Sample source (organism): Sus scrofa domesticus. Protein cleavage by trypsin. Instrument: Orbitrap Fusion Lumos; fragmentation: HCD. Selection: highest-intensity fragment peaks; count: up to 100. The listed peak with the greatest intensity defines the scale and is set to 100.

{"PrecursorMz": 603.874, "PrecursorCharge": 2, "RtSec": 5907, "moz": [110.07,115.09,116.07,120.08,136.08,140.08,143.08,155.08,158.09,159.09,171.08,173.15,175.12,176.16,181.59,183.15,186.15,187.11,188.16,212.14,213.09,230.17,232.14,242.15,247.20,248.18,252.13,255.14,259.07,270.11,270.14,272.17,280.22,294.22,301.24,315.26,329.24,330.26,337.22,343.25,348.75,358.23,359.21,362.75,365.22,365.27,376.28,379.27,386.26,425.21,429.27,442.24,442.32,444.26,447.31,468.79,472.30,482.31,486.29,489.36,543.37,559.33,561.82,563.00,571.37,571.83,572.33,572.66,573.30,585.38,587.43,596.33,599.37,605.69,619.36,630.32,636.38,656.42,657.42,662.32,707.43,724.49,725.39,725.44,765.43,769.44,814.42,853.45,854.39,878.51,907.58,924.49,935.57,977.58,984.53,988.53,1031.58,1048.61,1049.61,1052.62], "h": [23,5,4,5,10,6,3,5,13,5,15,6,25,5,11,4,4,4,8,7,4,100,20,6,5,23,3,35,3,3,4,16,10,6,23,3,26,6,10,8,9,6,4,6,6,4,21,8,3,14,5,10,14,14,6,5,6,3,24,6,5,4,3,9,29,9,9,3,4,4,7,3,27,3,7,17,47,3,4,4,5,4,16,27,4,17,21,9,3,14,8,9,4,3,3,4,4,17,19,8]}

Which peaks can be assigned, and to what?
y1 at 175.12, y2 at 272.17, y4 at 482.31, y6 at 636.38, y7 at 765.43, y8 at 878.51, b1 at 329.24, b2 at 442.32, b3 at 571.37, b5 at 725.44, b7 at 935.57, y1-NH3 at 158.09, y2-NH3 at 255.14, y6-NH3 at 619.36, b5-H2O at 707.43, a1 at 301.24, a3 at 543.37, a7 at 907.58, int(PGP) at 252.13, int(PGPL) at 365.22, cleaved tag at 230.17

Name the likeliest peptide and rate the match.
[+229.1629]-VLEPGPLPR
P(correct): 0.99
Also possible: -